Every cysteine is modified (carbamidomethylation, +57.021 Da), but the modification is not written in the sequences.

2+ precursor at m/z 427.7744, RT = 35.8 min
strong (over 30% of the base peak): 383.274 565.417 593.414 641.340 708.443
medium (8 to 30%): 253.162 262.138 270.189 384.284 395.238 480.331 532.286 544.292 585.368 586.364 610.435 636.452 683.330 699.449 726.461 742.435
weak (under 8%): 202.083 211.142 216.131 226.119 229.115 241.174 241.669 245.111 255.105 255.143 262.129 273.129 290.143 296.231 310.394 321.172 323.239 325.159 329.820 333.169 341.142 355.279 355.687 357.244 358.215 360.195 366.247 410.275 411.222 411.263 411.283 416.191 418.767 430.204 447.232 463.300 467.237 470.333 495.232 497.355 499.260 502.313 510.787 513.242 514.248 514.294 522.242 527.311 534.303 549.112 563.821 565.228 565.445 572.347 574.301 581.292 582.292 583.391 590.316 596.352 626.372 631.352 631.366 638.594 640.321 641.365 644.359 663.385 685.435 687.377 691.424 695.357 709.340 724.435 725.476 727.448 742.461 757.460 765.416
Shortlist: {"LRLPLDK": "85%", "anything else": "15%"}
Elemental formula: C39H71N11O10; Theoretical neutral mass: 853.5385 Da; Precursor mass error: -5.0 ppm; Explained intensity: 43%; Bond coverage: 5 of 6; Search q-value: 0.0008; Organism: Homo sapiens; Observed mass: 853.534 Da
Ion assignments:
y2 262.138
y5 585.368
b2 270.189
b3 383.274
b4 480.331
b5 593.414
b6 708.443
y2-NH3 245.111
y6-NH3 724.435
b2-NH3 253.162
b3-NH3 366.247
b4-NH3 463.300
b6-NH3 691.424
a3 355.279
a5 565.417
precursor-H2O²⁺ 418.767

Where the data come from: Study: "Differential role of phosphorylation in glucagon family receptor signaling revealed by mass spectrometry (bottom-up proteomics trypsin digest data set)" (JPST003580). The sample is from Homo sapiens. The sample: strain: FreeStyle 293-F; material: cells; treatment: biotinylated GCGR agonist; dose: 1 µM; time: 10 min. Enzyme used for proteolysis: trypsin.